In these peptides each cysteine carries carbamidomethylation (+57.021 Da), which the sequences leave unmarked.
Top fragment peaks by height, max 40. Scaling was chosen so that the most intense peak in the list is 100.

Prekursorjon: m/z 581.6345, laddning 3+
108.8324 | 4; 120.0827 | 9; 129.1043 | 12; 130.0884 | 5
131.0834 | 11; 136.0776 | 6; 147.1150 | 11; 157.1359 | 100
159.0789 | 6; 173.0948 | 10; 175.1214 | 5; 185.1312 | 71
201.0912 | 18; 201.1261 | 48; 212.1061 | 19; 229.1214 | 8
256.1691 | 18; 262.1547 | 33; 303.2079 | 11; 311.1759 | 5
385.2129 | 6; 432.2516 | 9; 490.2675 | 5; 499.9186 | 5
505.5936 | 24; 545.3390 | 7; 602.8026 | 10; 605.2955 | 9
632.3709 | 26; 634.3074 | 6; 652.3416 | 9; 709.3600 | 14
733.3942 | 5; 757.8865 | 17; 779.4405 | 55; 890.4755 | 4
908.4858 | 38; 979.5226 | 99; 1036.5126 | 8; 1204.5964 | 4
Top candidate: DIPNVGDDALKDLDSR (prob. 99%)
PTMs: none; Molecular formula: C72H119N21O29; Monoisotopic mass: 1741.8483 Da; Share of listed intensity explained: 25%; Bond coverage: 9 of 15; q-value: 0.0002; Protein match: DNA-directed RNA polymerase subunit beta (rpoB, A0A1D2JV75); Position in protein: 810-825; Neutral mass: 1741.882 Da; Stretches of unproven order: D1-I2, G6-L10, L13-D14
Annotated peaks:
y1+: 175.1214
a2+: 201.1261
b2+: 229.1214
y2+: 262.1547
int(PNV): 311.1759
y4+: 490.2675
y14+++: 505.5936
y11++: 602.8026
y5+: 605.2955
y12++: 652.3416
y13++: 709.3600
y6+: 733.3942
y14++: 757.8865
y11+: 1204.5964

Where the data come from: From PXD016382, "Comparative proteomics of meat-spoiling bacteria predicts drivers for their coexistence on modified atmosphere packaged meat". The sample: material: bacterial cells; medium: meat simulation medium; time: exponential growth phase. Protease used: trypsin. Recorded with HCD fragmentation (instrument: Q Exactive HF-X).